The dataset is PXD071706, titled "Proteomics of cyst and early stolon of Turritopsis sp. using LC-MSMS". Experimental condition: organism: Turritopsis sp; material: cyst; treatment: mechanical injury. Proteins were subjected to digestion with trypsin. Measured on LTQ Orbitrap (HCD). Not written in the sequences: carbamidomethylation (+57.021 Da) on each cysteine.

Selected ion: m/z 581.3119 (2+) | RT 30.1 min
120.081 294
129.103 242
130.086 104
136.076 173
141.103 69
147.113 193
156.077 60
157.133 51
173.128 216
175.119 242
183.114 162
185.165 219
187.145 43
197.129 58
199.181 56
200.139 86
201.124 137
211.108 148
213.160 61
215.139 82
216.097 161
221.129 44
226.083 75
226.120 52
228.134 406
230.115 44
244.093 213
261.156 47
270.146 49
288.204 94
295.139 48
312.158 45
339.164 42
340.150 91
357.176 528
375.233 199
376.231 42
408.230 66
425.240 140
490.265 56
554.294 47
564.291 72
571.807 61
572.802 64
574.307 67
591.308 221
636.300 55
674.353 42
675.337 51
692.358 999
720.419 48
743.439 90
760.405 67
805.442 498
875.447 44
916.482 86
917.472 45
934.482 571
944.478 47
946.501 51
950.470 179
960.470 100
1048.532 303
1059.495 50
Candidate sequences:
  INEITTDSIR (0.99)
Mods: none
Error: +4.8 ppm
Matched intensity: 66%
Cleavages seen: 9 of 9
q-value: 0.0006
Observed mass: 1160.609 Da
Order not fixed by the main ion series: none
Explained peaks:
120.081 294 ?
129.103 242 ?
130.086 104 ?
136.076 173 ?
141.103 69 ?
147.113 193 ?
156.077 60 ?
157.133 51 ?
173.128 216 int SI-CO
175.119 242 y(1)
183.114 162 int SI-H2O
185.165 219 ?
187.145 43 int IT-CO
197.129 58 int IT-H2O
199.181 56 ?
200.139 86 a(2)
201.124 137 int SI
211.108 148 b(2)-NH3
213.160 61 ?
215.139 82 int IT
216.097 161 int NE-CO
221.129 44 ?
226.083 75 int NE-H2O
226.120 52 ?
228.134 406 b(2)
230.115 44 ?
244.093 213 int NE
261.156 47 ?
270.146 49 ?
288.204 94 y(2)
295.139 48 ?
312.158 45 ?
339.164 42 b(3)-H2O
340.150 91 b(3)-NH3
357.176 528 b(3)
375.233 199 y(3)
376.231 42 ?
408.230 66 ?
425.240 140 ?
490.265 56 y(4)
554.294 47 ?
564.291 72 ?
571.807 61 ?
572.802 64 parent-NH3++
574.307 67 ?
591.308 221 y(5)
636.300 55 ?
674.353 42 y(6)-H2O
675.337 51 y(6)-NH3
692.358 999 y(6)
720.419 48 ?
743.439 90 ?
760.405 67 ?
805.442 498 y(7)
875.447 44 ?
916.482 86 y(8)-H2O
917.472 45 y(8)-NH3
934.482 571 y(8)
944.478 47 ?
946.501 51 ?
950.470 179 ?
960.470 100 ?
1048.532 303 y(9)
1059.495 50 ?